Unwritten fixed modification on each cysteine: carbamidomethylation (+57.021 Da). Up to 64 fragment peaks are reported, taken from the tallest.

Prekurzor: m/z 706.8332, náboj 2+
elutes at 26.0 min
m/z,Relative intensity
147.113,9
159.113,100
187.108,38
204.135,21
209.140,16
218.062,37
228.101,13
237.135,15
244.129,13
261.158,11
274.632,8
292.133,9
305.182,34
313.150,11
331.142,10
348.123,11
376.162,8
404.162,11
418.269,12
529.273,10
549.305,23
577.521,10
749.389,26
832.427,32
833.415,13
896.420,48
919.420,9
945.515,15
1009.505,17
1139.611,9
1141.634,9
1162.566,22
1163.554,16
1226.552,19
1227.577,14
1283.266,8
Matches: {"SVGCIM(+15.99)AEMITGK": 0.50, "SVGCIM(+15.99)AEMLTGK": 0.50}
These differ only by I and L, which have the same mass.
Assignments for the leading candidate: y(1) at 147.113; a(2) at 159.113; b(2) at 187.108; y(2) at 204.135; int(GC) at 218.062; b(3) at 244.129; y(3) at 305.182; int(GCI) at 331.142; int(M(+15.99)AE) at 348.123; a(4) at 376.162; b(4) at 404.162; y(4) at 418.269; y(5) at 549.305; y(7) at 749.389; y(8)-CH4SO at 832.427; y(8) at 896.420; y(9) at 1009.505; y(11)-CH4SO at 1162.566; y(11) at 1226.552

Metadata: Taxon: Homo sapiens. Digestion enzyme: trypsin. Acquired on Orbitrap Exploris 480 with HCD.